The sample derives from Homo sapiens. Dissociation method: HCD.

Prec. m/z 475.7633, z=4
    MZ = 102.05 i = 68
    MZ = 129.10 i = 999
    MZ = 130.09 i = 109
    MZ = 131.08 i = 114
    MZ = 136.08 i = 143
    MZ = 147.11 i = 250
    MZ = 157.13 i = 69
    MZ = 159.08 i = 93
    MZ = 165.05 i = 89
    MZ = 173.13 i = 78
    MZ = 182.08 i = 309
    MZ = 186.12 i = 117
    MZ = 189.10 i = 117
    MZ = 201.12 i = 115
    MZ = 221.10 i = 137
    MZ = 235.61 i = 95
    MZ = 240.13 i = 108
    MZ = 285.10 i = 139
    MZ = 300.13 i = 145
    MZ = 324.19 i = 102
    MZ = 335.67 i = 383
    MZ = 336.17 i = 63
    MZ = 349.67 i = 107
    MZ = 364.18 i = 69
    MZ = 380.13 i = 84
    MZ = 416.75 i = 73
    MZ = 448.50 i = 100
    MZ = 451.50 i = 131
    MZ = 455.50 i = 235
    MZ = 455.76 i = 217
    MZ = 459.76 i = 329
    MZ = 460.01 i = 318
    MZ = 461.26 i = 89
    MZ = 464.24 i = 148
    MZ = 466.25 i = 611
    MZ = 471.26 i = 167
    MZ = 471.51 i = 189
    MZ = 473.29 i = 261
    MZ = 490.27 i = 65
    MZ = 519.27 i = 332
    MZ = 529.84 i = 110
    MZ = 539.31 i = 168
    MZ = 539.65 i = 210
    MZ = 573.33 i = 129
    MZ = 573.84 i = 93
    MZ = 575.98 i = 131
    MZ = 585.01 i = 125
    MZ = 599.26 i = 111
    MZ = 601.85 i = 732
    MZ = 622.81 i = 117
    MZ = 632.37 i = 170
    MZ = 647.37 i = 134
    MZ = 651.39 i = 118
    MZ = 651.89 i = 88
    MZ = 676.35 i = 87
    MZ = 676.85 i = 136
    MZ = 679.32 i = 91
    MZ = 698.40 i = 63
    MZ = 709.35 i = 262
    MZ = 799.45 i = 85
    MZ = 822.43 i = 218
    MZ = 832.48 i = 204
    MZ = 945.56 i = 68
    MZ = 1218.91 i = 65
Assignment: M[Oxidation]HGKEVGSIIGKKGESVK
Certainty: secure, 99%
Formula: C81H142N24O26S | Mass error: -0.4 ppm | Explained intensity: 54% | Order not shown by the fragments: G3-K4, G7-S8, G11-K12, G14-V17
Fragment annotation: Imm-E at 102.05, y_1-H2O at 129.10, y_1-NH3 at 130.09, y_1 at 147.11, b_2-CH4SO at 221.10, b_4²⁺ at 235.61, b_2 at 285.10, b_5²⁺ at 300.13, y_6²⁺ at 324.19, b_6²⁺ at 349.67, y_8²⁺ at 416.75, parent-CH4SO⁴⁺ at 459.76, parent-CH4SO⁴⁺ iso1 at 460.01, b_13³⁺ at 461.26, parent-H2O⁴⁺ at 471.26, parent-NH3⁴⁺ at 471.51, y_9²⁺ at 473.29, y_5 at 519.27, y_10²⁺ at 529.84, y_16³⁺ at 539.31, y_16³⁺ iso1 at 539.65, y_17³⁺ at 585.01, b_5 at 599.26, y_12²⁺ at 601.85, y_6 at 647.37, y_13²⁺ at 651.39, y_16-H2O²⁺ at 799.45, y_8 at 832.48, y_9 at 945.56